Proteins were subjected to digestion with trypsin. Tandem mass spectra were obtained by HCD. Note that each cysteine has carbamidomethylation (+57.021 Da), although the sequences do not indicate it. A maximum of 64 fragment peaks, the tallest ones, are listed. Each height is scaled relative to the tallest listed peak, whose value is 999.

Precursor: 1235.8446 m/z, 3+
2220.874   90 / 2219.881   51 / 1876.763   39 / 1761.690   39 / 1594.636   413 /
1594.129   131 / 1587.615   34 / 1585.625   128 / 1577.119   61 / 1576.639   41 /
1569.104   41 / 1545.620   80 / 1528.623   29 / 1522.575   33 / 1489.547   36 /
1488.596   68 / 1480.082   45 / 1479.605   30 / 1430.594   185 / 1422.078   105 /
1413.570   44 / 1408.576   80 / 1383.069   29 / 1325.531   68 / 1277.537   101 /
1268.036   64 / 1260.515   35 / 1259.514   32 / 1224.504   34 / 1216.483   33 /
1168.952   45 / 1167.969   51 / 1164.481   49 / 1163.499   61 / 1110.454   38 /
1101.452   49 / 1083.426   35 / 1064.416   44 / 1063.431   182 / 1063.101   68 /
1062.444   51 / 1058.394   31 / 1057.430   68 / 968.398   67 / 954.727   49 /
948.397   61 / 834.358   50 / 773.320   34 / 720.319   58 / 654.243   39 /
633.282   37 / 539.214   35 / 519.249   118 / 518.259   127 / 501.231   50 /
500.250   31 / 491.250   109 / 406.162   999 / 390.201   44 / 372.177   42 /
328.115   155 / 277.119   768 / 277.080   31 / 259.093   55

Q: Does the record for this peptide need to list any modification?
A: No, nothing to report.

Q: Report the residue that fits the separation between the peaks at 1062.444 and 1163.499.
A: With a residue mass of 101.048, threonine (T) matches the gap of 101.055.

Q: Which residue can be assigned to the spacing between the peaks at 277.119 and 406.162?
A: The difference is 129.043, which corresponds to glutamate (E), residue mass 129.043.

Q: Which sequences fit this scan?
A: FEEIPDDPNNSLDNTENSEHMNTNNNSDQNEK, probability 99%

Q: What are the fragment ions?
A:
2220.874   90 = y19 M+1 / 2219.881   51 = y19 / 1876.763   39 = unknown / 1761.690   39 = y15 / 1594.636   413 = b28^2 /
1594.129   131 = y28^2 / 1587.615   34 = unknown / 1585.625   128 = b28-H2O^2 / 1577.119   61 = unknown / 1576.639   41 = unknown /
1569.104   41 = unknown / 1545.620   80 = y13 / 1528.623   29 = y13-NH3 / 1522.575   33 = unknown / 1489.547   36 = unknown /
1488.596   68 = unknown / 1480.082   45 = unknown / 1479.605   30 = y26-NH3^2 / 1430.594   185 = y25^2 / 1422.078   105 = y25-NH3^2 /
1413.570   44 = unknown / 1408.576   80 = y12 / 1383.069   29 = unknown / 1325.531   68 = unknown / 1277.537   101 = y11 /
1268.036   64 = y22^2 / 1260.515   35 = y11-NH3 / 1259.514   32 = y11-H2O / 1224.504   34 = y21^2 / 1216.483   33 = unknown /
1168.952   45 = unknown / 1167.969   51 = y20^2 / 1164.481   49 = unknown / 1163.499   61 = y10 / 1110.454   38 = y19^2 /
1101.452   49 = y19-H2O^2 / 1083.426   35 = unknown / 1064.416   44 = unknown / 1063.431   182 = unknown / 1063.101   68 = unknown /
1062.444   51 = y9 / 1058.394   31 = unknown / 1057.430   68 = b9 / 968.398   67 = unknown / 954.727   49 = unknown /
948.397   61 = y8 / 834.358   50 = y7 / 773.320   34 = y13^2 / 720.319   58 = y6 / 654.243   39 = unknown /
633.282   37 = y5 / 539.214   35 = int. PDDPN / 519.249   118 = b4 / 518.259   127 = y4 / 501.231   50 = b4-H2O /
500.250   31 = y4-H2O / 491.250   109 = a4 / 406.162   999 = b3 / 390.201   44 = y3 / 372.177   42 = int. EEI /
328.115   155 = int. PDD / 277.119   768 = b2 / 277.080   31 = unknown / 259.093   55 = int. EE

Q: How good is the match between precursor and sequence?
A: The calculated m/z equals 1235.8420; accordingly, the error equals +2.1 ppm.

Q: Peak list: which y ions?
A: y3, y4, y5, y6, y7, y8, y9, y10, y11, y12, y13, y15, y19, y20, y21, y22, y25 and y28.

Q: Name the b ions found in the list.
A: b2, b3, b4, b9 and b28.